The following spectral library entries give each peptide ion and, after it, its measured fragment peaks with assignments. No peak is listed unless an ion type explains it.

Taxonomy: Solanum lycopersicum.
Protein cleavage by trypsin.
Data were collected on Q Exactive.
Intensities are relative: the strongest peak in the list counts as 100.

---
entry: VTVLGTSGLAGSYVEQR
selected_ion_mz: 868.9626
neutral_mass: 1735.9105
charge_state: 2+
mz: [173.128,175.119,183.113,185.165,201.123,213.160,240.135,254.151,258.145,270.182,272.161,282.181,300.192,303.178,314.206,371.230,385.281,413.275,432.220,452.290,470.300,531.289,553.339,653.824,694.353,697.386,710.367,781.383,810.469,838.405,892.420,909.442,1022.526,1062.526,1079.548,1148.577,1166.580,1249.626,1267.629,1306.639,1324.649,1419.732,1437.735,1536.805]
RelativeIntensity: [10.4,11.2,22.7,7.9,25.7,5.7,3.2,3.5,3.1,3.2,2.7,75.1,16.9,23.9,5.4,5.6,4.9,5.2,11.9,4.4,1.6,8.6,2.9,2.8,9.8,3.9,4.7,10.9,3.0,65.8,1.6,72.7,20.5,1.5,61.2,2.7,61.2,3.2,33.7,17.9,100.0,5.9,29.9,6.0]
ann: ["a2","y1","b2-18","internal-VL-28","b2","internal-VL","internal-SGL-18","internal-LGT-18","internal-SGL","internal-VLG","internal-LGT","b3-18","b3","y2","internal-TVL","internal-TVLG","a4","b4","y3","b5-18","b5","y4","b6-18","y13-18^2","y5","b8-18","y14-18^2","y6","b9-18","y7","y8-17","y8","y9","y10-17","y10","y11-18","y11","y12-18","y12","y13-18","y13","y14-18","y14","y15"]
How sure: firm, 99%